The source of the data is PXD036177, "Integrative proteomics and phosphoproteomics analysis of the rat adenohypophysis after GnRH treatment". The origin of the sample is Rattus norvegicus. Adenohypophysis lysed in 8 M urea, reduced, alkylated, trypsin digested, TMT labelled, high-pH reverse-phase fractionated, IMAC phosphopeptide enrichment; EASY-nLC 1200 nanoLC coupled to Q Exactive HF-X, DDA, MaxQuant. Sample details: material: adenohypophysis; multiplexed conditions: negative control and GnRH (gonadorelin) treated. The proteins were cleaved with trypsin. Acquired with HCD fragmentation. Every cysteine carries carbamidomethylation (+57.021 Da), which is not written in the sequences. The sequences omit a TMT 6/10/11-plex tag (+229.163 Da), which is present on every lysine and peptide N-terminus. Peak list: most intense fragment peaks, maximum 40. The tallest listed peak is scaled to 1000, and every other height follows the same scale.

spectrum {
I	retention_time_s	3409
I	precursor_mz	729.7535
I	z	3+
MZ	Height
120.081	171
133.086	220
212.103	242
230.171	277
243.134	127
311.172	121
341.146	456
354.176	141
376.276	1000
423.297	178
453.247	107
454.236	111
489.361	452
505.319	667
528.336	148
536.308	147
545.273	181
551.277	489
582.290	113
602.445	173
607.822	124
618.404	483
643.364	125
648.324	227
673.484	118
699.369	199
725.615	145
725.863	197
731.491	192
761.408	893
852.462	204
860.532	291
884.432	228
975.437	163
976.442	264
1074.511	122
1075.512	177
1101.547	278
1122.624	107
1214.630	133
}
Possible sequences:
1) MTADLPNELIELLEK [almost certain, 99%]
Modified residues: only the fixed ones
Monoisotopic mass: 2186.2274 Da
Error: +5.1 ppm
Bond coverage: 9 of 14
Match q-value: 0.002
Taxon: Rattus norvegicus
Neutral mass: 2186.239 Da
Termini: one end was not made by the enzyme
Stretches of unproven order: M1-D4, P6-E8
Peak assignments: int(PN) (212.103), intact tag (230.171), int(EL) (243.134), int(PNE) (341.146), y1 (376.276), y2 (505.319), y3 (618.404), b4 (648.324), y4 (731.491), b5 (761.408), y5 (860.532), b8 (1101.547), b9 (1214.630)